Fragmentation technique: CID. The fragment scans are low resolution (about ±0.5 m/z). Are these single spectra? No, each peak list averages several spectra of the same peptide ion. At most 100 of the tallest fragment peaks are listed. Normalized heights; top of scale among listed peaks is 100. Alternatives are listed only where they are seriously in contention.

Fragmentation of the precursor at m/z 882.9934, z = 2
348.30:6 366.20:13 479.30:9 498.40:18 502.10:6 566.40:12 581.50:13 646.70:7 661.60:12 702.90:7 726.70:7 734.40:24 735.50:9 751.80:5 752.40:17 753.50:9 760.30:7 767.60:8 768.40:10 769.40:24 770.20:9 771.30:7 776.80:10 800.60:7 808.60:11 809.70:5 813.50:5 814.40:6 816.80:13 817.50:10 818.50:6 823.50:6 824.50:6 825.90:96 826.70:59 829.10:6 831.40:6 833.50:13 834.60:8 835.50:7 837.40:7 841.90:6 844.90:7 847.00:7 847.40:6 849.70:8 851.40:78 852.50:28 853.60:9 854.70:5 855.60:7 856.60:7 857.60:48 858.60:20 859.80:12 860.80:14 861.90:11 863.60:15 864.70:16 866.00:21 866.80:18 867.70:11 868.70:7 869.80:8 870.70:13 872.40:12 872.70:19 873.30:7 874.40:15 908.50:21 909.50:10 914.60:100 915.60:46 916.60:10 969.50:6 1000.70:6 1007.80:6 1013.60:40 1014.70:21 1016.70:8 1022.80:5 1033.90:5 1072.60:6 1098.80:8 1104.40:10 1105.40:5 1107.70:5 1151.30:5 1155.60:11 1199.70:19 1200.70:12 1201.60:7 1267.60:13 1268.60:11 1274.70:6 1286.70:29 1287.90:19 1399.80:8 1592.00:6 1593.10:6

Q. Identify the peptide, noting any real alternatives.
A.
* DIHLSWVGPVYPILR (confidence 99%)

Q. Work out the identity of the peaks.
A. y8 = 914.60; y14^2 = 825.90; b7 = 851.40; y7 = 857.60; y8 13C = 915.60; y9 = 1013.60; y11 = 1286.70; b7 13C = 852.50; b6-18 = 734.40; y9 13C = 1014.70; b8 = 908.50; y7 13C = 858.60; y10 = 1199.70; y4 = 498.40; b6 = 752.40; b11 = 1267.60; b3 = 366.20; b7-18 = 833.50; b5 = 566.40; y10 13C = 1200.70; b11 13C = 1268.60; b8 13C = 909.50; b6-18 13C = 735.50; b4 = 479.30; b6 13C = 753.50; b7-18 13C = 834.60; y12 = 1399.80; a7 = 823.50; b3-18 = 348.30

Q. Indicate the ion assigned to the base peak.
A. Ion y8 is the peak at m/z 914.60: the last 8 residues (GPVYPILR), charge 1+.